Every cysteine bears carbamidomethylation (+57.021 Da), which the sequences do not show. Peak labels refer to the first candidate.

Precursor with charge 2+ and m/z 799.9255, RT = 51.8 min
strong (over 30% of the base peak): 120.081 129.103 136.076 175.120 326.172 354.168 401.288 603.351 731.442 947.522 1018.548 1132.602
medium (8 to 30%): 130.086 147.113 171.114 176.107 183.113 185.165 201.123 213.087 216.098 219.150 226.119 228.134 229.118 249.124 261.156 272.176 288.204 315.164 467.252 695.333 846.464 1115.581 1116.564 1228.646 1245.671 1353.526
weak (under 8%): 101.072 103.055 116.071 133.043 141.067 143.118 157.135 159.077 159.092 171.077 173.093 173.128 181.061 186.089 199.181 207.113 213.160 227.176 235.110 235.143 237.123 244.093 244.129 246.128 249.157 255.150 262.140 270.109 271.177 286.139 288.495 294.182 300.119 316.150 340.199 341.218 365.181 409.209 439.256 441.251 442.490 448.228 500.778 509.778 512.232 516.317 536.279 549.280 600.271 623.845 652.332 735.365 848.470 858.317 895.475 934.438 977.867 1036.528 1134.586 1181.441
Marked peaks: 175.120 y1 +R, 288.204 y2 +I, 401.288 y3 +I, 516.317 y4 +D, 603.351 y5 +S, 731.442 y6 +K, 846.464 y7 +D, 947.522 y8 +T, 1018.548 y9 +A, 509.778 y9++, 1132.602 y10 +N, 1245.671 y11 +L, 354.168 b3 +(-17.03)-QEI, 467.252 b4 +L, 652.332 b6 +NA, 271.177 y2-NH3, 500.778 y9-H2O++, 1115.581 y10-NH3, 1228.646 y11-NH3, 735.365 b7-H2O, 213.087 a2, 326.172 a3, 439.256 a4, 173.093 internal AT, 186.089 internal NA, 199.181 internal IL-CO, 201.123 internal DI-CO, 227.176 internal IL, 228.134 internal LN, 229.118 internal DI, 244.129 internal DK, 316.150 internal SDI, 341.218 internal ILN, 101.072 imm(Q)
Best hit: (-17.03)-QEILNATDKSDIIR (0.99)
Chemical formula: C68H115N19O25 | Precursor error: +3.3 ppm | Backbone bonds with an ion: 11 of 13 | Measured neutral mass: 1597.836 Da | Residues the ladder does not order: Q1-I3

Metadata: The sample: organism: Treponema sp. T19; material: cell pellet. Protease used: trypsin. Acquisition instrument: Q Exactive.